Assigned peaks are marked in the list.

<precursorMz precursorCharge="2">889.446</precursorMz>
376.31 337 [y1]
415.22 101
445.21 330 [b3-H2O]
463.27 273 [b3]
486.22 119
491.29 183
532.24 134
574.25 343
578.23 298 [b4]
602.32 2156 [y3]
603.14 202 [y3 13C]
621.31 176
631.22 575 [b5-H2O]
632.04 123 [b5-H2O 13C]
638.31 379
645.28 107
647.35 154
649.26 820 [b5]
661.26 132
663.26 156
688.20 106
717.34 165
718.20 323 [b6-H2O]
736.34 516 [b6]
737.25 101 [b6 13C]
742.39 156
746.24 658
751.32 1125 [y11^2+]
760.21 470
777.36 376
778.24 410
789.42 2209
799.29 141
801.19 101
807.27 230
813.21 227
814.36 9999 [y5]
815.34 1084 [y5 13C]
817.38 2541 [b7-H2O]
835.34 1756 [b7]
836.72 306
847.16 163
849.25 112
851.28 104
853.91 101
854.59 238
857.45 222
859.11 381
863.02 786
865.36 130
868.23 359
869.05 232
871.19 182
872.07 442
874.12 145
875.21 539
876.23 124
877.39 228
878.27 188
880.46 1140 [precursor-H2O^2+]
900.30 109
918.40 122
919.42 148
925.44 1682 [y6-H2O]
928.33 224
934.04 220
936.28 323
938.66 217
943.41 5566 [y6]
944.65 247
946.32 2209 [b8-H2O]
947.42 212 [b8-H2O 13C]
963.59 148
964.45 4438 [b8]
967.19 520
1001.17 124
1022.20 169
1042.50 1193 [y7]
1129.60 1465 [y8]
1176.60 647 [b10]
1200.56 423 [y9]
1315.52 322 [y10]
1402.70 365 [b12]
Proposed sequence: YLWDASVEPDPEK[+229.1629] 99%
Modifications: a TMT 6/10/11-plex tag on K13
Intensity explained: 74%
Backbone bonds with an ion: 9 of 12
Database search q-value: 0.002
Protein match: NADH dehydrogenase [ubiquinone] 1 beta subcomplex subunit 7 (Ndufb7, Q9CR61)
Position in protein: 9-21
Precursor neutral mass: 1776.877 Da
Residues the ladder does not order: Y1-L2, P9-D10, P11-E12

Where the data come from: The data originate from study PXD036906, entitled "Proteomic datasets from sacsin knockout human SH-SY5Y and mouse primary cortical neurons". Sample: Mus musculus. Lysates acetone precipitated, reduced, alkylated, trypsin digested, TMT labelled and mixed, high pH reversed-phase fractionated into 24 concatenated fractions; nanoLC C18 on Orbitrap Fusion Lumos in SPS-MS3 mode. The proteins were cleaved with trypsin. Fragmentation | CID. MS2 resolution: low (0.5 m/z tolerance).